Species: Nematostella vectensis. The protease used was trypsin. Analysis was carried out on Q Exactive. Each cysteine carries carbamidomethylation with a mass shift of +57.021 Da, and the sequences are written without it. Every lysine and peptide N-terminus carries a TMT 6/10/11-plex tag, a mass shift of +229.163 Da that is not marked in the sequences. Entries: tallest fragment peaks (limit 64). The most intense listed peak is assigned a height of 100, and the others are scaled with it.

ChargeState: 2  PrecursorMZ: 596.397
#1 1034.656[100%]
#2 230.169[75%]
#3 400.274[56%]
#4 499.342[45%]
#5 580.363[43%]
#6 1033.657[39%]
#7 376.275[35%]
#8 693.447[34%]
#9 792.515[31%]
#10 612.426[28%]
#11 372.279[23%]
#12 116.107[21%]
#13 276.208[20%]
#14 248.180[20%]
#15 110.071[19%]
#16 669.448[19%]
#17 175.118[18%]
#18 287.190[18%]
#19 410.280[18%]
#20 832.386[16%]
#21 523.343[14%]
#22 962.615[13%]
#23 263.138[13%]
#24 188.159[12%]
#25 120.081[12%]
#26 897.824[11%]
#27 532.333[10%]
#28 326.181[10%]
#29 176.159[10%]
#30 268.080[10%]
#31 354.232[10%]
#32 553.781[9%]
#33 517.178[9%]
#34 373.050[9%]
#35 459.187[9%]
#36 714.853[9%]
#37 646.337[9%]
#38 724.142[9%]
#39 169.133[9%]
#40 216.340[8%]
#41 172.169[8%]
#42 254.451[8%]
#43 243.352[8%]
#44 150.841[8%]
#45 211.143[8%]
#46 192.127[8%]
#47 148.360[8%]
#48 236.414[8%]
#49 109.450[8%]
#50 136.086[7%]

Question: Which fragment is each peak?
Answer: 376.275 -> y1; 523.343 -> y2; 580.363 -> y3; 693.447 -> y4; 792.515 -> y5; 287.190 -> b1; 400.274 -> b2; 499.342 -> b3; 612.426 -> b4; 669.448 -> b5; 372.279 -> a2; 120.081 -> imm(F); 230.169 -> tag ion

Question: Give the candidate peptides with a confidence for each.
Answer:
1) GIVLGFK (confidence 0.99)